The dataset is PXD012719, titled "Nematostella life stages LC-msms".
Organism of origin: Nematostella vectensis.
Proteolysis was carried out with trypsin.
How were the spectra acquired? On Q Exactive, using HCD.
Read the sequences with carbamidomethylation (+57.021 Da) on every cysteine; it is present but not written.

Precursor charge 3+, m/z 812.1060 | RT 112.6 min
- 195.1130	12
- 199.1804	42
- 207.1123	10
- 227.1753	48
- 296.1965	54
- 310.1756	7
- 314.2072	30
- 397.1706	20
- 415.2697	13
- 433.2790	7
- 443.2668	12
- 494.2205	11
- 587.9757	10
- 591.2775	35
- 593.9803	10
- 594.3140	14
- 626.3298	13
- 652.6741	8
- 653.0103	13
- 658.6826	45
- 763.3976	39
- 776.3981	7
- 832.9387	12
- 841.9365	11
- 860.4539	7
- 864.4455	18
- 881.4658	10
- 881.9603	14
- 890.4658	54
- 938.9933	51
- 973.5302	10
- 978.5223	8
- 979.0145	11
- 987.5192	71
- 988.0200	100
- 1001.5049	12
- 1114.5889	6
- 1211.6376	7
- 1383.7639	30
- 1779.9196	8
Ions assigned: 195.1130 [internal PP], 199.1804 [a2], 227.1753 [b2], 296.1965 [b3-H2O], 310.1756 [y2], 314.2072 [b3], 397.1706 [internal PPSN[+0.9840]], 443.2668 [b4-H2O], 494.2205 [internal PPPSN[+0.9840]], 591.2775 [internal PPPPSN[+0.9840]], 763.3976 [y6], 832.9387 [y15-H2O 2+], 841.9365 [y15 2+], 864.4455 [y7], 881.4658 [y16-H2O 2+], 881.9603 [y16-NH3 2+], 890.4658 [y16 2+], 938.9933 [y17 2+], 978.5223 [y18-H2O 2+], 979.0145 [y18-NH3 2+], 987.5192 [y18 2+], 988.0200 [y18 2+ 13C], 1001.5049 [y8], 1114.5889 [y9], 1383.7639 [y12], 1779.9196 [y16]
Peptide call: ILSFPPPPSN[+0.9840]GLVLHTPENLYK (fairly confident, 95%)
Mods: deamidation on N10
Calculated mass: 2433.2944 Da
Precursor mass error: +0.7 ppm
Matched intensity: 81%
Backbone bonds with an ion: 12 of 21
Measured neutral mass: 2433.296 Da